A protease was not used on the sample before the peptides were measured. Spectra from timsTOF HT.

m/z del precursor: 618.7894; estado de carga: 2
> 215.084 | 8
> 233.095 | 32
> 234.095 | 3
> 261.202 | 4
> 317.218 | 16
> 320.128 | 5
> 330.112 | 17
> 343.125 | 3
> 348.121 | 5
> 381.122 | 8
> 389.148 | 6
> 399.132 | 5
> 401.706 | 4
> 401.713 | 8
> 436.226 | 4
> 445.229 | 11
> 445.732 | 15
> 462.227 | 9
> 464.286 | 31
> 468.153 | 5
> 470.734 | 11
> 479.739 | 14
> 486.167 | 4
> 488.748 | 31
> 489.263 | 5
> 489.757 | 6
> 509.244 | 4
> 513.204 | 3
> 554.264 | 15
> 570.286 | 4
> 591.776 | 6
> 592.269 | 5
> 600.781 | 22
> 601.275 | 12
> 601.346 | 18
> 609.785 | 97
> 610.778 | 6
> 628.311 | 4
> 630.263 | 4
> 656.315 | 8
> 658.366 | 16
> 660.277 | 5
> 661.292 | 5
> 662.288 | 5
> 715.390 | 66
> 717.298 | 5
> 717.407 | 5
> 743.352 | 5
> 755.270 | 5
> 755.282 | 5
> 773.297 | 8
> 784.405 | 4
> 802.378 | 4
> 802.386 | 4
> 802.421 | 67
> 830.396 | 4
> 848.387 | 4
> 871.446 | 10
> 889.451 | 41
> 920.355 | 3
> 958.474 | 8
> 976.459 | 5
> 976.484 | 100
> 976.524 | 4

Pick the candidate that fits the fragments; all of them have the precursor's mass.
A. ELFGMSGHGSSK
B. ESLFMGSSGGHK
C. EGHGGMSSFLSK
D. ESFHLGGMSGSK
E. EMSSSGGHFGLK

Choice E, EMSSSGGHFGLK.

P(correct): 99%
Fragment ions: 976.484 -> y10, 609.785 -> parent-18^2, 802.421 -> y8, 715.390 -> y7, 889.451 -> y9, 233.095 -> a2, 464.286 -> y4, 488.748 -> y10^2, 601.346 -> y5, 330.112 -> b3-18, 317.218 -> y3, 658.366 -> y6, 554.264 -> y11^2, 479.739 -> y10-18^2, 445.229 -> y9^2, 871.446 -> y9-18, 401.713 -> y8^2, 958.474 -> y10-18, 320.128 -> a3, 348.121 -> b3, 755.282 -> b8-18, 436.226 -> y9-18^2, 784.405 -> y8-18, 920.355 -> b9